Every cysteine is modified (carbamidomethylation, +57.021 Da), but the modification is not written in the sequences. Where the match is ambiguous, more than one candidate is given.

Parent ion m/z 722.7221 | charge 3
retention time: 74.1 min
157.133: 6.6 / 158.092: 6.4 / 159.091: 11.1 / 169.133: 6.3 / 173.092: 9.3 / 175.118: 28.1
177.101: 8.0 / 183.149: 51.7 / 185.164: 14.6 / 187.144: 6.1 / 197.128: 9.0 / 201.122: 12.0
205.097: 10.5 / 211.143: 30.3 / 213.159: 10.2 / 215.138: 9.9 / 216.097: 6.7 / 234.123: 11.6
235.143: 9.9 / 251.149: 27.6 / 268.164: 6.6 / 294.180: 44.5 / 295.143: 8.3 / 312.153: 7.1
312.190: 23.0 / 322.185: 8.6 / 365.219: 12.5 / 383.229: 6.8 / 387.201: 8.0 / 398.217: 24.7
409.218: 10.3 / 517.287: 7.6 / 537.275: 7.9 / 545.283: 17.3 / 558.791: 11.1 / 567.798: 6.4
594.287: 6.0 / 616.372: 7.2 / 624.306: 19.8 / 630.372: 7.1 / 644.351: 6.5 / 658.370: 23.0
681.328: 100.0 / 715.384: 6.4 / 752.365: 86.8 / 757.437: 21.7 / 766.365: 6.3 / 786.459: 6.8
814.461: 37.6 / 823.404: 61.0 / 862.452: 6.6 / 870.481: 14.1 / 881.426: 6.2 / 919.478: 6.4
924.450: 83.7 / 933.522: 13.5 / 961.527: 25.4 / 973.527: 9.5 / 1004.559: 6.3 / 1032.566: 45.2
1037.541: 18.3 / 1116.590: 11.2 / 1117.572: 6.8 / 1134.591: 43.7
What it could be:
  LHFFLVGFAPLTAAGSQSFR [0.99]
Modified residues: none
Elemental formula: C104H152N26O25
Calculated mass: 2165.1422 Da
Explained intensity: 83%
Backbone bonds with an ion: 18 of 19
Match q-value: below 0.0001
Precursor neutral mass: 2165.144 Da
Order not shown by the fragments: L1-H2
Peak labels:
y1-17 158.092
internal TA 173.092
y1 175.118
internal GF-28 177.101
internal PL-28 183.149
internal LV-28 185.164
internal LT-28 187.144
internal LT-18 197.128
internal GF 205.097
internal PL 211.143
internal LV 213.159
internal LT 215.138
internal SQ 216.097
b2 251.149
internal PLT-18 294.180
internal FF 295.143
internal PLT 312.190
y2 322.185
internal APLT 383.229
b3 398.217
y3 409.218
a4 517.287
y4 537.275
b4 545.283
y11-18^2 558.791
y11^2 567.798
y5 624.306
a5 630.372
b5 658.370
y6 681.328
y7 752.365
b6 757.437
a7 786.459
b7 814.461
y8 823.404
y9 924.450
b8 961.527
b9 1032.566
y10 1037.541
y11-17 1117.572
y11 1134.591

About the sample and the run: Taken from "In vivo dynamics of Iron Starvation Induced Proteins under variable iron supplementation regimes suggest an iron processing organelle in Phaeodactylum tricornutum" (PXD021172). Sampled organism(s): Phaeodactylum tricornutum. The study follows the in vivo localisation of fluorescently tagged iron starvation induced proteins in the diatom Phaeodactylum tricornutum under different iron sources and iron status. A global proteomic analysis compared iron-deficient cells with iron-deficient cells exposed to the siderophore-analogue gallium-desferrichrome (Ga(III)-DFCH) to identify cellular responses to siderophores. Conditions of this sample: material: cells. Enzymatic digestion was performed using trypsin. Instrument for these spectra: Q Exactive Plus.